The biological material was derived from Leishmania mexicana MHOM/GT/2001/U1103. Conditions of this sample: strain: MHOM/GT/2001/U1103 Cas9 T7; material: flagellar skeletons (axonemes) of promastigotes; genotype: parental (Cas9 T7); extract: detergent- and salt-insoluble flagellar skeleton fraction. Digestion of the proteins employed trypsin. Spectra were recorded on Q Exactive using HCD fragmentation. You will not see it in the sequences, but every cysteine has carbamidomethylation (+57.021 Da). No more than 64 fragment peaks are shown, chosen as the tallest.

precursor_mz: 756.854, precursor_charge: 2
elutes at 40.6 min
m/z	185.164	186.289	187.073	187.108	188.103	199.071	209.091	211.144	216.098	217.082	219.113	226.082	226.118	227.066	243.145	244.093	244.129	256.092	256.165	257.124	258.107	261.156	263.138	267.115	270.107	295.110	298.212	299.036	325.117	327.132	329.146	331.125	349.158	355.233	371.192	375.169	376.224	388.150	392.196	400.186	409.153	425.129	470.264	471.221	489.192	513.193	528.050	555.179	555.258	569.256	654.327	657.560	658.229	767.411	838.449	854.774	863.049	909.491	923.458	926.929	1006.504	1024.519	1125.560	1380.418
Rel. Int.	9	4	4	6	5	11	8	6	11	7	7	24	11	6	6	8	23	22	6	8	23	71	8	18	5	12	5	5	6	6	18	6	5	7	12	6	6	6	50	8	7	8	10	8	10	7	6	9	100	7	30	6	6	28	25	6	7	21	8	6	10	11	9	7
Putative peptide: GSENTDAALVYMNK
Confidence in the match: 99%
Modified residues: none; Elemental formula: C63H101N17O24S; Theoretical neutral mass: 1511.6926 Da; Organism: Leishmania mexicana; Measured neutral mass: 1511.693 Da; Order not shown by the fragments: G1-N4, N13-K14
Ion assignments:
187.07: internal DA
188.10: internal NT-CO
199.07: internal SE-H2O
216.10: internal NT
217.08: internal SE
226.08: internal EN-H2O
243.15: y2-H2O+
244.09: internal EN
244.13: y2-NH3+
256.09: b3-H2O+
256.17: internal AAL
258.11: internal DAA
261.16: y2+
263.14: internal VY
267.12: internal YM-CO
295.11: internal YM
331.13: internal SEN
355.23: internal AALV
371.19: internal DAAL
375.17: y3-NH3+
376.22: internal LVY
388.15: b4+
392.20: y3+
409.15: internal YMN
489.19: b5+
555.26: y4+
654.33: y5+
658.23: b7-NH3+
767.41: y6+
838.45: y7+
909.49: y8+
1006.50: y9-H2O+
1024.52: y9+
1125.56: y10+